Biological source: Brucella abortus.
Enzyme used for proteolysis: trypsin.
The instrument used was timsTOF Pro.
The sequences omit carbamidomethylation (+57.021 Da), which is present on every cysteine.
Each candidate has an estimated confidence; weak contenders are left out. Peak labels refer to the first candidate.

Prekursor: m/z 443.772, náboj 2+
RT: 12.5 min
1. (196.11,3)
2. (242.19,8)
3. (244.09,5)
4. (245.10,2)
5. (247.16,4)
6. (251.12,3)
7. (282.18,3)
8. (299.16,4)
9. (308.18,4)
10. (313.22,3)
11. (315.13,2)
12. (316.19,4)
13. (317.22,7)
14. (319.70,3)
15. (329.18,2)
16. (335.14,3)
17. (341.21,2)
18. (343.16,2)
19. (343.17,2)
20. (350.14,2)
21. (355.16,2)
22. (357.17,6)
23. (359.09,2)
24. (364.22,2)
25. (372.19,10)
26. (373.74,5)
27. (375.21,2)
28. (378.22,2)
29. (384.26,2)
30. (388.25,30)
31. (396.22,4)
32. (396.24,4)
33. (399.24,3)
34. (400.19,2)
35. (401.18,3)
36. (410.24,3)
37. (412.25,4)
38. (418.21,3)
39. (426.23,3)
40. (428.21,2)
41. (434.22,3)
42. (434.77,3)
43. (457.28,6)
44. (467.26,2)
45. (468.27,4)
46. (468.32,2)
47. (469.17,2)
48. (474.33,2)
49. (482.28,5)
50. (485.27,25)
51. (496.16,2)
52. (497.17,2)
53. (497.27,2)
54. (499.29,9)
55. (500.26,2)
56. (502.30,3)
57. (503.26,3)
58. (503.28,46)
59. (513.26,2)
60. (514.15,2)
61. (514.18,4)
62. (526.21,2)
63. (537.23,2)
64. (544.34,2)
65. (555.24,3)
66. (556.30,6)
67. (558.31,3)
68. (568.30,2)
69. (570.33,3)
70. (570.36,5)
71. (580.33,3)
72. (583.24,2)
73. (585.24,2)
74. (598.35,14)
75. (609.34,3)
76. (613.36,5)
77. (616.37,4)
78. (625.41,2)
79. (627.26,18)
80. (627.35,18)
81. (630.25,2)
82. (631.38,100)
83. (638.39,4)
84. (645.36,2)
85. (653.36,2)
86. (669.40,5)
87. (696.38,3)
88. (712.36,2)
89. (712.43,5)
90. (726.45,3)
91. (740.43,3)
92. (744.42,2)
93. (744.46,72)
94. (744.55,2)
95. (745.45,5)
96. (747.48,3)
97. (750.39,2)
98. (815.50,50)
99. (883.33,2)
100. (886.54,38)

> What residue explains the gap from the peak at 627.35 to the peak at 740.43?
Spacing 113.08 -> leucine or isoleucine (L/I), residue mass 113.08.

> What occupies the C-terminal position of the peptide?
K, lysine.

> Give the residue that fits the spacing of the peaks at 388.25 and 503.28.
Delta = 115.03; match: aspartate (D) (residue mass 115.03).

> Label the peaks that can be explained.
y3 (317.22), y4 (388.25), y5 (503.28), y6 (631.38), y6++ (316.19), y7 (744.46), y8 (815.50), b4 (384.26), b5 (499.29), b6 (570.33), b7 (627.35), b8 (740.43), y2-H2O (242.19), y5-H2O (485.27), y6-H2O (613.36), y7-H2O (726.45), y7-NH3++ (364.22), y8-H2O++ (399.24), b7-H2O (609.34), a8 (712.43), parent-H2O++ (434.77), parent (886.54), internal-KDAG (372.19)

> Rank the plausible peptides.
{"AALKDAGLK": "99%"}

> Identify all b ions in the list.
b4, b5, b6, b7 and b8.

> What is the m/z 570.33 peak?
The signal at m/z 570.33 corresponds to b6, namely the first 6 residues (AALKDA), charge 1+.

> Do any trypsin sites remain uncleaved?
The count is 1, after K4.

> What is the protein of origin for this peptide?
Chaperone protein DnaK (dnaK, Q57AD7), residues 317 to 325.